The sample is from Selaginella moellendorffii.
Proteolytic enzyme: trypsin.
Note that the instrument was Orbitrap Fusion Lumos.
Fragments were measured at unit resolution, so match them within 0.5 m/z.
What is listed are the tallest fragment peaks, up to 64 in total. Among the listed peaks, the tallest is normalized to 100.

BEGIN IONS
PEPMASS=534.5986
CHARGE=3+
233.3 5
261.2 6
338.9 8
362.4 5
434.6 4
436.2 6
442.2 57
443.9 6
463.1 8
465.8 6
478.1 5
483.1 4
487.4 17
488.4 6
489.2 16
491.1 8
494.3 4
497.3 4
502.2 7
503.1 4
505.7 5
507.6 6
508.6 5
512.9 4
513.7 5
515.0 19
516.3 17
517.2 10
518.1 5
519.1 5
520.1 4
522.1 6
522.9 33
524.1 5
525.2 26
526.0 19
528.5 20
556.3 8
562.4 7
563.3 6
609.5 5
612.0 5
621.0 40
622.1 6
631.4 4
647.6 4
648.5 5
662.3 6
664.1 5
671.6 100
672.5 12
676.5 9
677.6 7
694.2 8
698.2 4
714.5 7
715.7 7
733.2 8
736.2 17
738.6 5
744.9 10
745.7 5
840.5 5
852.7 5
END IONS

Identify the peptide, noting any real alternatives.
- LFTPDEHDTALSQK - very strong, 98%

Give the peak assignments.
515.0 = y9^2+, 671.6 = y12^2+ +TPD, 744.9 = y13^2+ +F, 261.2 = b2 +LF, 556.3 = b5-H2O, 621.0 = y11^2+ or b11^2+